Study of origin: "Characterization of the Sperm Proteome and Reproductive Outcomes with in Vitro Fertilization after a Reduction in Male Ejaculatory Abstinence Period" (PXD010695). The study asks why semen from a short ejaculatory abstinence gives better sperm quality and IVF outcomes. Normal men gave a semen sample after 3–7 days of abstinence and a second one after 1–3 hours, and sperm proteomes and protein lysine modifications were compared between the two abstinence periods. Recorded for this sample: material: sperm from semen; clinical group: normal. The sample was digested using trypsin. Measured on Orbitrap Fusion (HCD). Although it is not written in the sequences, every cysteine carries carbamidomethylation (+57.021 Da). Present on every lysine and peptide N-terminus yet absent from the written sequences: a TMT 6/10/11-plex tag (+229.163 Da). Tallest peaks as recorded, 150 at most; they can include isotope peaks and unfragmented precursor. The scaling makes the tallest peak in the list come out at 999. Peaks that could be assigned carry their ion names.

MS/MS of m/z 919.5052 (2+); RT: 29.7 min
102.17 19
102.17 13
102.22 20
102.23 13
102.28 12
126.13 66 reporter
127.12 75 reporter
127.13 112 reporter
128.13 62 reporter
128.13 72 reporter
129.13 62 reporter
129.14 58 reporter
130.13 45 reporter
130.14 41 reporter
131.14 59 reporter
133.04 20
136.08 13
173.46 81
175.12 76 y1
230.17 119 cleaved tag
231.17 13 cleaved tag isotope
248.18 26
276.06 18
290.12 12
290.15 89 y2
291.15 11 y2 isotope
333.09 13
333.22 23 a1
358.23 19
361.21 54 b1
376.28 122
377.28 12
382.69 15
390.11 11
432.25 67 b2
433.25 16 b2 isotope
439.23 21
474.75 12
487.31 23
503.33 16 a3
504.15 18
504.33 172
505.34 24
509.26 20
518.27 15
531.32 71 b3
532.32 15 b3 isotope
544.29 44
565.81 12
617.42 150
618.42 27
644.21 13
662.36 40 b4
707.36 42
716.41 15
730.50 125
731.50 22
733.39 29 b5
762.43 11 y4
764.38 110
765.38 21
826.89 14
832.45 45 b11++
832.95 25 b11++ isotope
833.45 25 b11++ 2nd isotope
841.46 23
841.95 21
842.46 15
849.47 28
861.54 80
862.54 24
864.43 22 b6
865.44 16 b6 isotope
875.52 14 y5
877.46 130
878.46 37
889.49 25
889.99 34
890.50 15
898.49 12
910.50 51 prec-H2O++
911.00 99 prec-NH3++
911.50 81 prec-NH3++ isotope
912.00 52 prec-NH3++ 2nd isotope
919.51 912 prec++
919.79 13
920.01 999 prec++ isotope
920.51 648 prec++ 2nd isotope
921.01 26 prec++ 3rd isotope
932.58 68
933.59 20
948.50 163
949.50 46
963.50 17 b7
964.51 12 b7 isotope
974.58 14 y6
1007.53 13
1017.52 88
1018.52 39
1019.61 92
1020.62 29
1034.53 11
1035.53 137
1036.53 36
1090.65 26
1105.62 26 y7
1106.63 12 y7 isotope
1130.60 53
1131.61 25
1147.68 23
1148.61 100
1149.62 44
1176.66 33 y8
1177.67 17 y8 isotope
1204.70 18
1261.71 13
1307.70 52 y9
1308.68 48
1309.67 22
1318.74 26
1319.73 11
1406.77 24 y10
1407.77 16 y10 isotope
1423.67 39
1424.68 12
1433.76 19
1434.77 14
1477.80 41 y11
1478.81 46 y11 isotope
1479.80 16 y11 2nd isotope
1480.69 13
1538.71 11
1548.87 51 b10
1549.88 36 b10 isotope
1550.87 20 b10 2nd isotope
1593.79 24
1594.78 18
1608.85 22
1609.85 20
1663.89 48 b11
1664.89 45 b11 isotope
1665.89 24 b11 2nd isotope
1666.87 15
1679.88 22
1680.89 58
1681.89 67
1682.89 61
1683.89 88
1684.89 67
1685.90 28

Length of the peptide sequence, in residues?
Number of residues: 12.

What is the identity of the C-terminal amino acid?
Arginine [R].

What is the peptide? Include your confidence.
MAVMAMVIKDDR
Match confidence: 90%

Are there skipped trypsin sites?
Total missed: 1 (after K9).